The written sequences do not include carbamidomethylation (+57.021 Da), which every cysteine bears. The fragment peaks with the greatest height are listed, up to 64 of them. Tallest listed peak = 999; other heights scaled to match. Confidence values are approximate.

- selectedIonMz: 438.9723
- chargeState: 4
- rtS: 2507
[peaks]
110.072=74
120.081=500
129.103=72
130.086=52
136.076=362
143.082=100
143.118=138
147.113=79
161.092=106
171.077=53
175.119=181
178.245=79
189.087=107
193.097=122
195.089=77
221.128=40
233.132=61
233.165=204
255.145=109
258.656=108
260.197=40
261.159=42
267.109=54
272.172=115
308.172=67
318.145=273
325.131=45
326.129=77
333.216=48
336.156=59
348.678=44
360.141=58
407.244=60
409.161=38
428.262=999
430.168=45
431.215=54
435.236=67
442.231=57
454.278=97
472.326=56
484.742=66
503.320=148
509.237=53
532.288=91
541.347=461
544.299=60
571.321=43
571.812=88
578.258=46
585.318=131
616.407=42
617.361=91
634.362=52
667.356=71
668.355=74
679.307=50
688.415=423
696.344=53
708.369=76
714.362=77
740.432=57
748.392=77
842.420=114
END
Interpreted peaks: 110.072 is imm H; 120.081 is imm F; 129.103 is y1-18; 130.086 is y1-17; 136.076 is imm Y; 147.113 is y1; 260.197 is y2; 308.172 is int HGL; 326.129 is int MGH; 348.678 is y6-18^2; 431.215 is b4; 454.278 is y4; 484.742 is b9^2; 544.299 is b5; 585.318 is y5; 696.344 is y6-18; 714.362 is y6; 748.392 is b7; 842.420 is y8
Proposed sequence: VHHGLFGYGAEMGHIK, 0.99
Explained intensity: 28%; Bonds covered: 10 of 15; Neutral mass: 1751.860 Da; Order not fixed by the main ion series: V1-G4, F6-G7, G13-H14

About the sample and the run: Source species: Moorella thermoacetica ATCC 39073. Sample details: strain: ATCC 39073. Proteins were subjected to digestion with trypsin. MS instrument: Orbitrap Fusion Lumos | fragmentation: HCD.